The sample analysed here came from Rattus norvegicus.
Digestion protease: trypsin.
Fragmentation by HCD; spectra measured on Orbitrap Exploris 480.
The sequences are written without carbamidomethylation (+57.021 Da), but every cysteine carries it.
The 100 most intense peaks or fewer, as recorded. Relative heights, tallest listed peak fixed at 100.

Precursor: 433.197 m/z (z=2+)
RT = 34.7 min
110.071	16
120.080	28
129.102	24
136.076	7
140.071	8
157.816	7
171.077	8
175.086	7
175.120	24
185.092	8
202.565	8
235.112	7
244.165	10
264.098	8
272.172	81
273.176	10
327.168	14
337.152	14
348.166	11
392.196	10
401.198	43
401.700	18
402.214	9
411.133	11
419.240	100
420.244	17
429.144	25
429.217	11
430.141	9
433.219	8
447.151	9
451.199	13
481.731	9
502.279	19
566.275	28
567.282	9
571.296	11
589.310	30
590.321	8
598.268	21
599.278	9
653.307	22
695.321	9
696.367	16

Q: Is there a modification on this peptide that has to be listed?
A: Yes, it has cyclisation to pyroglutamate on the N-terminus and oxidation on M4.

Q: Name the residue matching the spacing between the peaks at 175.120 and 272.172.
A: The gap amounts to 97.052; the matching residue is proline (P) at residue mass 97.053.

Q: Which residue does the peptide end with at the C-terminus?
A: R = arginine.

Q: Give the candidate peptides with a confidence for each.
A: (-17.03)-QTSM(+15.99)FPR
Chance of being right: 99%

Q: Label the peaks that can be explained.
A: immonium F at 120.080; y1 at 175.120; a2 at 185.092; y2 at 272.172; y2 isotope at 273.176; p-CH4SO++ at 401.198; p-CH4SO++ isotope at 401.700; y3-NH3 at 402.214; y3 at 419.240; y3 isotope at 420.244; b4-H2O at 429.144; b4 at 447.151; y4-CH4SO at 502.279; y4 at 566.275; y4 isotope at 567.282; y5-CH4SO at 589.310; y5 at 653.307

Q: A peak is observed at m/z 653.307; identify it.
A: At m/z 653.307: y5, corresponding to the last 5 residues (SMFPR), charge 1+.

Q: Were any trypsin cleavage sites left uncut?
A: There are none.